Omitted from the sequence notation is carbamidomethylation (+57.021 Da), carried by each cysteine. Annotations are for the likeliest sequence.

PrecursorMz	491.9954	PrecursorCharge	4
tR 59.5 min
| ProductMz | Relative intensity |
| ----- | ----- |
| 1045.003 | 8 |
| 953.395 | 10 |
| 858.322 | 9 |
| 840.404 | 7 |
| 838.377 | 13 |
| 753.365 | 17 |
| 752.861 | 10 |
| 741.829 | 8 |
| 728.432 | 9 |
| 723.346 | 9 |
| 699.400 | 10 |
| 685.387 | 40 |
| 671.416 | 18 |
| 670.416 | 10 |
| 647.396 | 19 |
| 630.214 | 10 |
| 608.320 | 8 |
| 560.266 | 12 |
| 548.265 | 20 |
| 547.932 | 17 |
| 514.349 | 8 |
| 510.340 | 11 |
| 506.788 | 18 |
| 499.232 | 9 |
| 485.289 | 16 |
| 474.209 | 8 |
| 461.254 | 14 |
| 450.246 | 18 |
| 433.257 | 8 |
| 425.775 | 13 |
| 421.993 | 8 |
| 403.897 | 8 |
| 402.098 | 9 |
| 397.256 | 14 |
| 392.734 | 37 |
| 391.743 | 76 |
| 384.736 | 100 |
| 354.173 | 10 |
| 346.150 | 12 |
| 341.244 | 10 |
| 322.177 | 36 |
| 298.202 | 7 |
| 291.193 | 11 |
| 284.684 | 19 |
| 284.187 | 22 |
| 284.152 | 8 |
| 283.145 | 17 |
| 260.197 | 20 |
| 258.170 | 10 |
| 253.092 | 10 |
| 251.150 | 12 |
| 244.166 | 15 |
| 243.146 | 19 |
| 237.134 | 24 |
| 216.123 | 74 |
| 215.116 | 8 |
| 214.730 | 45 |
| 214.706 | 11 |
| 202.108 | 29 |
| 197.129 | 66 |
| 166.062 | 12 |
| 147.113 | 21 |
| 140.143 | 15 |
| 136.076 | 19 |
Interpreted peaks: 197.129 is a2; 392.734 is y6^2; 147.113 is y1; 260.197 is y2; 548.265 is y13^3 isotope; 647.396 is y5; 450.246 is y7^2; 506.788 is y8^2; 753.365 is y12^2 isotope; 547.932 is y13^3; 397.256 is y3; 461.254 is b4; 838.377 is b7; 510.340 is y4; 752.861 is y12^2; 953.395 is b8; 499.232 is internal VHFD; 723.346 is b6; 433.257 is a4; 608.320 is b5
What it could be:
1. (pyro)-QIVHFDDDIDHHLHLK: 99%
Explained intensity: 30%
Bond coverage: 13 of 15
Species: Saccharomyces cerevisiae
Observed mass: 1963.952 Da
Order not fixed by the main ion series: Q1-V3

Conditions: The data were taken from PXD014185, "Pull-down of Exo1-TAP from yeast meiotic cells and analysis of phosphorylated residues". In terms of species, the sample is from Saccharomyces cerevisiae. The sample: strain: VBD2070; material: meiotic cells; genotype: ndt80 deletion, Exo1-TAP, inducible CDC5; treatment: CDC5 induction; time: 8 h 15 min in meiosis (1 h 15 min after CDC5 induction); medium: sporulation medium; extract: Exo1-TAP pull-down, excised gel band. Digestion was done with trypsin. The measurements used Q Exactive HF-X as the mass spectrometer and HCD for fragmentation.